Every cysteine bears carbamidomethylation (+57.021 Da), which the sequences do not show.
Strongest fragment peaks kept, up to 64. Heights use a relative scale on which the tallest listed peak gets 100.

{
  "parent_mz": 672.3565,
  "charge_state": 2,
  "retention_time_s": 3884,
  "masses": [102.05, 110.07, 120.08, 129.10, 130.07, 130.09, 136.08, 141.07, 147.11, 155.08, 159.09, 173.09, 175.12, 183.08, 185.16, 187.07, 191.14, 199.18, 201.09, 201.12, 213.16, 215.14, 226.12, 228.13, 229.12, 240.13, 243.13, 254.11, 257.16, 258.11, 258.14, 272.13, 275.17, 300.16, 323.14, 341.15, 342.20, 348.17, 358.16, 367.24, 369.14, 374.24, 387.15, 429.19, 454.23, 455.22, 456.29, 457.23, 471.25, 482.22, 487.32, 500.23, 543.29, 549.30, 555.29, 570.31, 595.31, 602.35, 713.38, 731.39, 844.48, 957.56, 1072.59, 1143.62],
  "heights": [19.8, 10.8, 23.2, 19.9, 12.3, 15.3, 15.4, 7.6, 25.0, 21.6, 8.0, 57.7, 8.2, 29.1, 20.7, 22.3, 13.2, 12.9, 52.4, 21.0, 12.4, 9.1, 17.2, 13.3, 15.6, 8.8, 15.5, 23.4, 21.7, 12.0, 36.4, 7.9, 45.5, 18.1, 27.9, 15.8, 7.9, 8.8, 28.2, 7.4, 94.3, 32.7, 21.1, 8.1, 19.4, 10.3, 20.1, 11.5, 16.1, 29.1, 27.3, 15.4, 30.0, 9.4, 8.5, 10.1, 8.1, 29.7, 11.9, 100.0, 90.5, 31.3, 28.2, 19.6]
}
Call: EAADLIEDLVQK - 99%
Modifications: none
Elemental formula: C58H98N14O22
Monoisotopic mass: 1342.6980 Da
Precursor mass error: +0.3 ppm
Matched intensity: 76%
Protein: Acyl carrier protein 4, chloroplastic (ACP4, Q9SW21)
Residues: 119-130
Precursor neutral mass: 1342.698 Da
Stretches of unproven order: E1-A2
Peak assignments: 147.11 [y1], 275.17 [y2], 374.24 [y3], 487.32 [y4], 602.35 [y5], 731.39 [y6], 844.48 [y7], 957.56 [y8], 1072.59 [y9], 1143.62 [y10], 201.09 [b2], 272.13 [b3], 387.15 [b4], 500.23 [b5], 129.10 [y1-H2O], 130.09 [y1-NH3], 257.16 [y2-H2O], 258.14 [y2-NH3], 713.38 [y6-H2O], 183.08 [b2-H2O], 254.11 [b3-H2O], 369.14 [b4-H2O], 482.22 [b5-H2O], 595.31 [b6-H2O], 102.05 [a1], 173.09 [a2], 185.16 [int. LV-CO], 187.07 [int. AD], 201.12 [int. DL-CO], 213.16 [int. LV], 215.14 [int. IE-CO], 228.13 [int. VQ], 229.12 [int. DL], 243.13 [int. IE], 300.16 [int. ADL], 342.20 [int. DLI], 358.16 [int. IED], 457.23 [int. EDLV], 471.25 [int. DLIE]

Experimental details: The sample: organism: Arabidopsis thaliana; strain: Columbia; material: leaf apoplastic fluid; genotype: wild type; extract: Lys-C/trypsin digest. Digestion of the proteins employed trypsin. Instrument and fragmentation method: Q Exactive, HCD.